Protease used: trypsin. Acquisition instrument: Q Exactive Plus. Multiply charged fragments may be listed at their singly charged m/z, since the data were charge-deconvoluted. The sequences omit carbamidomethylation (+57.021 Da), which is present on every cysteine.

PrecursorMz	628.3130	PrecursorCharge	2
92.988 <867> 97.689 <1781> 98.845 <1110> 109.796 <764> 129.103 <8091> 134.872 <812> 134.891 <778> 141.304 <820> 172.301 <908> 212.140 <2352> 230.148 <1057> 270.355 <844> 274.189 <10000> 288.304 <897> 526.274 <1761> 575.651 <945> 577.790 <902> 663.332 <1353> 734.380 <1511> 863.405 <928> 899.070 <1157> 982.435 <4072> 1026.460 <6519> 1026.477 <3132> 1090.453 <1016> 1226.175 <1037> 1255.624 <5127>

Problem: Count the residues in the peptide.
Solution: 10 residues long.

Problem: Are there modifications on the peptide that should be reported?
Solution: Modifications to report: none.

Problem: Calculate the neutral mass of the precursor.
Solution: 1254.611 Da, found by subtracting 1.00728 from the m/z and multiplying the difference by 2.

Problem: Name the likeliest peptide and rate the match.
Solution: TKYEAHHDVR [high, 99%]

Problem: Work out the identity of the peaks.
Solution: 274.19 (y2 +VR); 526.27 (y4 +HD); 663.33 (y5 +H); 734.38 (y6 +A); 863.41 (y7 +E); 1026.48 (y8 +Y); 577.79 (y9^2 +K); 230.15 (b2 +TK); 982.44 (b8); 212.14 (b2-18); 1255.62 (prec)

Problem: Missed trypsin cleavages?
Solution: Yes, 1; the enzyme did not cut after K2.

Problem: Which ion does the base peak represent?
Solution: That peak, m/z 274.189, is y2: the last 2 residues (VR), charge 1+.

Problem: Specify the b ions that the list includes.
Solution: b2 and b8.